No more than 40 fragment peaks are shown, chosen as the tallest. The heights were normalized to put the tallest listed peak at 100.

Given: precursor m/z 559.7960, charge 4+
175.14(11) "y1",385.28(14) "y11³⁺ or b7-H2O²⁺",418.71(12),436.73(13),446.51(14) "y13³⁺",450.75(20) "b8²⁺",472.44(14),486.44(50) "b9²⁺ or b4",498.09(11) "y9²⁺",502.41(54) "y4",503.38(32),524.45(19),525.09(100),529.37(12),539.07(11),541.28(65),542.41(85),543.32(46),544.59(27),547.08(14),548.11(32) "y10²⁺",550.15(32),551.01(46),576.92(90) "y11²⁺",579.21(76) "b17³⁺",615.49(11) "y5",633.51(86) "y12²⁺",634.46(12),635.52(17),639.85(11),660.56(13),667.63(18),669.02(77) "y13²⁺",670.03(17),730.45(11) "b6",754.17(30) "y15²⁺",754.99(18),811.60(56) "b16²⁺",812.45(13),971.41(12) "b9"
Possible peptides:
- VRDDLMGLAIGTHGANIQQAR, 99%
Modifications: none
Calculated monoisotopic mass: 2235.1542 Da
Precursor mass error: +0.3 ppm
Share of listed intensity explained: 50%
Observed mass: 2235.155 Da
Order taken from the database: V1-M6, G7-L8, H13-N16, Q18-A20

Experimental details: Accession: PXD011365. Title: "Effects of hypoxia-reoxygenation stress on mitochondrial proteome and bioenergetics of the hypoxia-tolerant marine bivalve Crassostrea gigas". The sample was taken from Magallana gigas. Conditions of this sample: material: gill mitochondria; extract: phosphoprotein-enriched mitochondrial proteins. The digesting enzyme was trypsin. MS2 resolution: low (0.5 m/z tolerance).